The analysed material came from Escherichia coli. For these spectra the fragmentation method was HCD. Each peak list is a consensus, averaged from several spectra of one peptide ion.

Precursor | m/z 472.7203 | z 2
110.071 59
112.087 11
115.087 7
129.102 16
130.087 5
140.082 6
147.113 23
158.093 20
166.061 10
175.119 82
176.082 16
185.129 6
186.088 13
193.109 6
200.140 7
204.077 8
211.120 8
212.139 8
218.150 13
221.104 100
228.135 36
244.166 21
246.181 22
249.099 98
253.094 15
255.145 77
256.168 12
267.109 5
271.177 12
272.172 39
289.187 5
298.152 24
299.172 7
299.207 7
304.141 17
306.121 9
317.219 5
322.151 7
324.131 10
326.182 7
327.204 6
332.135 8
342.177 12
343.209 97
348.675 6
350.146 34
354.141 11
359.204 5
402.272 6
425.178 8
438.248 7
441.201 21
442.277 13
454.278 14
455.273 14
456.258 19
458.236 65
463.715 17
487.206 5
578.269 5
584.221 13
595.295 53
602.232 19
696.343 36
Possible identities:
1. Q(pyro)HTHDAPR | 0.99
Modifications: cyclisation to pyroglutamate on Q1 | Matched intensity: 68% | Bond coverage: 6 of 7 | Protein match: HTH-type transcriptional regulator IscR (iscR, P0AGK8) | Taxon: Escherichia coli | Residues whose order the peaks leave open: Q1-H2
Peaks accounted for:
a2	221.104
b2	249.099
y3	343.209
y1	175.119
y2-NH3	255.145
y4	458.236
Imm-H	110.071
y5	595.295
y2	272.172
y6	696.343
b3	350.146
y5 2+	298.152
y1-NH3	158.093
b5	602.232
prec-H2O 2+	463.715
int. HD	253.094
b5-H2O	584.221
int. THD	354.141
Imm-R-NH3	112.087
int. HDA	324.131
b3-H2O	332.135
int. THDA	425.178
y3-NH3	326.182
a3	322.151
y6 2+	348.675
y5-NH3	578.269
b4	487.206